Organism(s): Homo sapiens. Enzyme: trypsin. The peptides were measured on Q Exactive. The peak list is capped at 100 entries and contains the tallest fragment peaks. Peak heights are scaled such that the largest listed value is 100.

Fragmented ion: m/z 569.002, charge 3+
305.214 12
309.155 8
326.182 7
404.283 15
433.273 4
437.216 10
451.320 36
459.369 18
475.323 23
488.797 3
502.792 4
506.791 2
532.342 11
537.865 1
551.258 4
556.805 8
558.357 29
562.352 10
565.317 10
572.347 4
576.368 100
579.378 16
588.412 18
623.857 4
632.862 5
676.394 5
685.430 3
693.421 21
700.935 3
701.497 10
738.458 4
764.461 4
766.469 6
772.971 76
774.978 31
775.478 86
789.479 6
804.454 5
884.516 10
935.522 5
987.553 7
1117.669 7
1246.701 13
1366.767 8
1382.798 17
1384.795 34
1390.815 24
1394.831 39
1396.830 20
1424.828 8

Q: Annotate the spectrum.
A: y1 +K[TMTpro] 451.320, y2 +Q 579.378, y3 +N 693.421, y5 +NQ 935.522, y7++ +PP 565.317, b1 +[TMTpro]-V 404.283, b2 +A 475.323, b3 +T 576.368, b6 +PPN 884.516, y2-NH3 562.352, y3-NH3 676.394, y4-NH3 804.454, y7-NH3++ 556.805, b3-H2O 558.357, internal PPN 309.155, internal PPNQ 437.216, internal PPNQN 551.258, whole tag 305.214

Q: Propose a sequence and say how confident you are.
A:
1. [TMTpro]-VATPPNQNQK[TMTpro] [99%]